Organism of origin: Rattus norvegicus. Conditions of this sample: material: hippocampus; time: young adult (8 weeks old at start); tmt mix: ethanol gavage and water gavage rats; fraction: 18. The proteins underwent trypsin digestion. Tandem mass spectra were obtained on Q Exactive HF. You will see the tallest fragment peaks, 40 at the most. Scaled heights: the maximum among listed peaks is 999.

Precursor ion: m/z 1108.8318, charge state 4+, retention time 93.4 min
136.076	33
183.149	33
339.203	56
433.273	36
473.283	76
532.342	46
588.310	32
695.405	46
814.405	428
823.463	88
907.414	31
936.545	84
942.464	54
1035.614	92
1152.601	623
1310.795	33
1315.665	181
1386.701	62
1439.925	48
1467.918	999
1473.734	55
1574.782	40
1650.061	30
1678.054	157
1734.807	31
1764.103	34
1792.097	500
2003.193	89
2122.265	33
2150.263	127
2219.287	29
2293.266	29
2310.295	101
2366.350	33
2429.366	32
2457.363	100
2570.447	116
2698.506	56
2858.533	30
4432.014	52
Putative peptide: (+304.21)-QVYQIVK(+304.21)PLNPNFC(+57.02)FLQC(+57.02)TSAYPLQPEDANLR (99%)
Formula: C188[13C]14H313N47[15N]4O56S2
Precursor mass error: -0.5 ppm
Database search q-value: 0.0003
Precursor neutral mass: 4431.298 Da
Annotated peaks: {"1467.918": "b7", "1152.601": "y10", "1792.097": "b10", "814.405": "y7", "1315.665": "y11", "1678.054": "b9", "2150.263": "b13", "2570.447": "b16", "2310.295": "b14", "2457.363": "b15", "1035.614": "b6", "2003.193": "b12", "823.463": "b4", "936.545": "b5", "473.283": "y4", "1386.701": "y12", "2698.506": "b17", "339.203": "int. PLQ", "1473.734": "y13", "942.464": "y8", "1439.925": "a7", "532.342": "b2", "695.405": "b3", "1574.782": "y14", "433.273": "b1", "1764.103": "a10", "136.076": "immonium Y", "2122.265": "a13", "2429.366": "a15", "588.310": "y5", "1734.807": "y15", "1650.061": "a9", "2858.533": "b18", "2293.266": "b14-NH3"}